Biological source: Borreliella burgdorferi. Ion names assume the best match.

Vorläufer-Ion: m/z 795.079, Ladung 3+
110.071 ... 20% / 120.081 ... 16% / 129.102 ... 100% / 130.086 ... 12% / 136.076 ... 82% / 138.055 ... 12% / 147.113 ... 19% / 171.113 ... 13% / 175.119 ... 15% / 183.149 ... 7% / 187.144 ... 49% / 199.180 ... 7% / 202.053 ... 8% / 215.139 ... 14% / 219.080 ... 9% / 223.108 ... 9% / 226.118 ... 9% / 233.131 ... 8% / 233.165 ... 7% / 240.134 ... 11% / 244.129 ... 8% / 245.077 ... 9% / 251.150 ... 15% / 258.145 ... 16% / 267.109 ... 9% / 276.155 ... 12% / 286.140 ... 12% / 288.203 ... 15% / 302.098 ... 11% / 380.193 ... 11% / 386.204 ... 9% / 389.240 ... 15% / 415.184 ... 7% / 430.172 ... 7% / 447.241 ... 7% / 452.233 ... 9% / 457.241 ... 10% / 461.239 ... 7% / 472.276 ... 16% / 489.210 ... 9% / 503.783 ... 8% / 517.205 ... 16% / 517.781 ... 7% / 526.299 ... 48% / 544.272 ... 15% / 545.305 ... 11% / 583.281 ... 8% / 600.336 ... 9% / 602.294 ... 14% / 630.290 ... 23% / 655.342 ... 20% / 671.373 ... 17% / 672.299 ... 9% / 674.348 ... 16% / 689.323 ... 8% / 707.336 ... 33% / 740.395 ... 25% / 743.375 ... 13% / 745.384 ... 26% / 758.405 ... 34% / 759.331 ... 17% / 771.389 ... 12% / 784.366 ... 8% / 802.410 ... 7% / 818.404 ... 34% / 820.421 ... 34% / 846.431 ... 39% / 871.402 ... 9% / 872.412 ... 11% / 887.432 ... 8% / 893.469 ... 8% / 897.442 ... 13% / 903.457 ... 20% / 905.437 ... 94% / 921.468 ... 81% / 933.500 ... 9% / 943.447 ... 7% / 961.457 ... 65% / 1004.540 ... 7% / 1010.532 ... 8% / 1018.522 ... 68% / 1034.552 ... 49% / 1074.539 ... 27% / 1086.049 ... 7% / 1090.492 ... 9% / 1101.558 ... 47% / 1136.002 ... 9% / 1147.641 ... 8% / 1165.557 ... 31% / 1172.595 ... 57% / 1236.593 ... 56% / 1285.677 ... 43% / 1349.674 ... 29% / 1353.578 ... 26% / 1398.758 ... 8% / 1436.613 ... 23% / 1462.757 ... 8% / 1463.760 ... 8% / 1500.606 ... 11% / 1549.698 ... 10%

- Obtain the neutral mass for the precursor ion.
  2382.215 Da, where the mass equals 3 times (m/z − 1.00728).

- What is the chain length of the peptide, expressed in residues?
  Length: 21 residues.

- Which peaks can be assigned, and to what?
  147.113 is y1 +K | 276.155 is y2 +E | 389.240 is y3 +L | 526.299 is y4 +H | 655.342 is y5 +E | 818.404 is y6 +Y | 905.437 is y7 +S | 1018.522 is y8 +L | 1165.557 is y9 +M[Oxidation] | 583.281 is y9++ | 1236.593 is y10 +A | 1349.674 is y11 +L | 1462.757 is y12 +I | 215.139 is b2 +TL | 472.276 is b4 +KE | 600.336 is b6 +GA | 671.373 is b7 +A | 758.405 is b8 +S | 921.468 is b9 +Y | 461.239 is b9++ | 1034.552 is b10 +I | 517.781 is b10++ | 1147.641 is b11 +L | 129.102 is y1-H2O | 130.086 is y1-NH3 | 258.145 is y2-H2O | 887.432 is y7-H2O | 1101.558 is y9-CH4SO | 1172.595 is y10-CH4SO | 1285.677 is y11-CH4SO | 1398.758 is y12-CH4SO | 740.395 is b8-H2O | 903.457 is b9-H2O | 452.233 is b9-H2O++ | 674.348 is b13-H2O++ | 187.144 is a2 | 893.469 is a9 | 219.080 is int(AM[Oxidation]) | 251.150 is int(HL) | 267.109 is int(EH) | 380.193 is int(EHL) | 386.204 is int(KEGA) | 430.172 is int(YEH) | 517.205 is int(SYEH) | 110.071 is immonium H | 136.076 is immonium Y | 1463.760 is y12 M+1

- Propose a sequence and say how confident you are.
  TLKEGAASYILAM[Oxidation]LSYEHLEK
How sure: 0.99

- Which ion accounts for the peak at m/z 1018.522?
  Peak m/z 1018.522 -> y8: the last 8 residues (LSYEHLEK), charge 1+.

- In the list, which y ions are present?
  y1, y2, y3, y4, y5, y6, y7, y8, y9, y10, y11 and y12.

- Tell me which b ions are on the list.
  b2, b4, b6, b7, b8, b9, b10 and b11.